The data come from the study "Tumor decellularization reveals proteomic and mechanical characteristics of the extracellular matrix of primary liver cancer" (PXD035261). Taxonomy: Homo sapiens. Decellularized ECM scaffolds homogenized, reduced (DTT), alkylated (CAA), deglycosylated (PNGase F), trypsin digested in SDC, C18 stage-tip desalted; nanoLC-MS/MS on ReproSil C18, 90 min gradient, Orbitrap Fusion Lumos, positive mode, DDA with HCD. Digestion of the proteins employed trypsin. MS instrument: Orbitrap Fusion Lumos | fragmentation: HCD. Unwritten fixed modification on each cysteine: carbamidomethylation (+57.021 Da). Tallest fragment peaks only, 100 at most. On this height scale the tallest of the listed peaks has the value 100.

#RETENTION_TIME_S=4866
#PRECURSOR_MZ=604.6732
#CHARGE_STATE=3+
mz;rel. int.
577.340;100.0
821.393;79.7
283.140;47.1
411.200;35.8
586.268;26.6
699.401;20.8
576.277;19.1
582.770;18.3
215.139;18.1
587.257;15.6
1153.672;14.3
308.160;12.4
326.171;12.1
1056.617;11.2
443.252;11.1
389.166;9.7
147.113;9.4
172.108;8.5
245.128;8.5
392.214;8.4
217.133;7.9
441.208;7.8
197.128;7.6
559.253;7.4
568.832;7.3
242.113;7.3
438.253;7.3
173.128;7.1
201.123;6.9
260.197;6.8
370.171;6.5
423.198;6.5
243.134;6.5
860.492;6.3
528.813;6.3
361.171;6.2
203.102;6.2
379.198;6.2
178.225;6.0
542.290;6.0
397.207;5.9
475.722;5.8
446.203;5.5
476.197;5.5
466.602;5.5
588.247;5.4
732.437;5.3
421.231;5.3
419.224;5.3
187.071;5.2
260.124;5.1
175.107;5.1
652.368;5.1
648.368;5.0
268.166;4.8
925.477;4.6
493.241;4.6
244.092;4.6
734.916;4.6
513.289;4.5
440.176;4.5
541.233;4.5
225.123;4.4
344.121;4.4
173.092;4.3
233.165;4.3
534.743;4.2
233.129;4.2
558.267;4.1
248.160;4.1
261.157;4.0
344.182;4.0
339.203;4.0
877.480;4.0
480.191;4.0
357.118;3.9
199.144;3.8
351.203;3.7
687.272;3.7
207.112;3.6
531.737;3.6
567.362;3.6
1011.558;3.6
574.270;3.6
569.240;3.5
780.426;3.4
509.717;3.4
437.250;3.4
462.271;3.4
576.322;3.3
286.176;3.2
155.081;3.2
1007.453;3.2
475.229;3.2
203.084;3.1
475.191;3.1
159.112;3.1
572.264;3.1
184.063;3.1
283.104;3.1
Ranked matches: {"ELTAPFPPVGAPVKFNK": "very high, 99%"}
Modifications: none
Formula: C87H134N20O22
Calculated mass: 1810.9982 Da
Precursor error: -0.2 ppm
Explained intensity: 28%
Bond coverage: 9 of 16
Protein: Collagen alpha-1(VIII) chain (COL8A1, P27658)
Residues: 621-637
Protein's organism: Homo sapiens
Precursor neutral mass: 1810.998 Da
Cleavage: one end was not made by the enzyme
Order taken from the database: E1-L2, P5-F6, P8-V9, G10-A11, P12-F15
Assignments: {"y1 +K": 147.113, "y2 +N": 261.157, "y6": 732.437, "y8 +GA": 860.492, "y10 +PV": 1056.617, "y10^2+": 528.813, "y11 +P": 1153.672, "y11^2+": 577.340, "y13^2+ +PF": 699.401, "y14^2+ +A": 734.916, "b2 +EL": 243.134, "b3 +T": 344.182, "b2-H2O": 225.123, "b3-H2O": 326.171, "b4-H2O": 397.207, "a2": 215.139, "internal-APV": 268.166, "internal-LTA": 286.176, "internal-PPVG": 351.203}